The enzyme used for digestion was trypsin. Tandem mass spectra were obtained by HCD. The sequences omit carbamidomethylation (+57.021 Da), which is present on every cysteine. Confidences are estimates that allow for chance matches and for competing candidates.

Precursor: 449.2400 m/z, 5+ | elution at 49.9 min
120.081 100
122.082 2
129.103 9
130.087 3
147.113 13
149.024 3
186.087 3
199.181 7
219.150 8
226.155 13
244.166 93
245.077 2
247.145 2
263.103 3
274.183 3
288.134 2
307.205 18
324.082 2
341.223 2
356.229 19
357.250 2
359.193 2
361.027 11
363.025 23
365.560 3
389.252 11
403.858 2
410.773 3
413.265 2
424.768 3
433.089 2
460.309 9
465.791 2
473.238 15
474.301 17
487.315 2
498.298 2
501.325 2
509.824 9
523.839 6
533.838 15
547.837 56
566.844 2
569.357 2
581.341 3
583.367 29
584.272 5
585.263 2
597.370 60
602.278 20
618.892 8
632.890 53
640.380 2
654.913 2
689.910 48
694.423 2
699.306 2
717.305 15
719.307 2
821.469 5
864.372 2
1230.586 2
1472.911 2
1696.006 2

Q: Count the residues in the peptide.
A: Peptide length = 18 residues.

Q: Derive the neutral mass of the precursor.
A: That works out to 2241.164 Da: (m/z − 1.00728) × 5.

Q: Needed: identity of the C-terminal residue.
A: That is lysine (K).

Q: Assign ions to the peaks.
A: 147.113 -> y1 +K | 244.166 -> y2 +P | 359.193 -> y3 +D | 473.238 -> y4 +N | 602.278 -> y5 +E | 717.305 -> y6 +D | 864.372 -> y7 +F | 424.768 -> b6^2 | 474.301 -> b7^2 +V | 547.837 -> b8^2 +F | 365.560 -> b8^3 | 597.370 -> b9^2 +V | 632.890 -> b10^2 +A | 689.910 -> b11^2 +N | 129.103 -> y1-18 | 130.087 -> y1-17 | 226.155 -> y2-18 | 584.272 -> y5-18 | 465.791 -> b7-17^2 | 186.087 -> internal AN | 219.150 -> internal VF-28 | 245.077 -> internal DE | 247.145 -> internal VF | 263.103 -> internal FD | 120.081 -> imm F

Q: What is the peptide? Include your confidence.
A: RFRKFLVFVANFDENDPK
Confidence: probable